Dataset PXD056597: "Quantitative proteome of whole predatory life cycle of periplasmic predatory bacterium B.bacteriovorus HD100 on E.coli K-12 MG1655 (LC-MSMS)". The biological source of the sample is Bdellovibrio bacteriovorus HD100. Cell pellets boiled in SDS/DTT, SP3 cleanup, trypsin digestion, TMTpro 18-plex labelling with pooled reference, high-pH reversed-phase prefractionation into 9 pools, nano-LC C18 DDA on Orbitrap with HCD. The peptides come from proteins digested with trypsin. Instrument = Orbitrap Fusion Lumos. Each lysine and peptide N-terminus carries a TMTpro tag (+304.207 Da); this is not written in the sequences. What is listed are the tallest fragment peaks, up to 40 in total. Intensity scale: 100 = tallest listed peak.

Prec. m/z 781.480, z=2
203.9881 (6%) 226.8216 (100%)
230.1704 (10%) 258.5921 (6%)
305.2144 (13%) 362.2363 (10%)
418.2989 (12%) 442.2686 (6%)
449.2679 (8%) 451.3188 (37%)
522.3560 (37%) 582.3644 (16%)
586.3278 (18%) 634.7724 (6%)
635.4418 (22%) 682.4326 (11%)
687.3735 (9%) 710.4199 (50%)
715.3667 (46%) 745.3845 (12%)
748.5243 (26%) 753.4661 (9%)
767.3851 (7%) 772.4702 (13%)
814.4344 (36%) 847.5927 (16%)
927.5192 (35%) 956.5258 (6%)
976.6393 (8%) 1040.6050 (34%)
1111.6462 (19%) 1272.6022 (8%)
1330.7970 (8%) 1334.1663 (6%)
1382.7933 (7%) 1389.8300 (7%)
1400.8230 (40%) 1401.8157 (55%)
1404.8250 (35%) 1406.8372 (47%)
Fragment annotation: 451.3188 (y_1 +K); 522.3560 (y_2 +A); 635.4418 (y_3 +L); 748.5243 (y_4 +L); 847.5927 (y_5 +V); 976.6393 (y_6 +E); 362.2363 (b_1 +G); 449.2679 (b_2 +S); 586.3278 (b_3 +H); 715.3667 (b_4 +E); 814.4344 (b_5 +V); 927.5192 (b_6 +L); 1040.6050 (b_7 +L); 1111.6462 (b_8 +A); 687.3735 (a_4); 772.4702 (precursor-H2O++); 305.2144 (intact tag)
Rank 1: GSHEVLLAK
Match confidence: 0.99
Modifications: only the fixed ones | Bonds covered: 8 of 8 | Organism: Bdellovibrio bacteriovorus | Measured neutral mass: 1560.945 Da | Residues the ladder does not order: none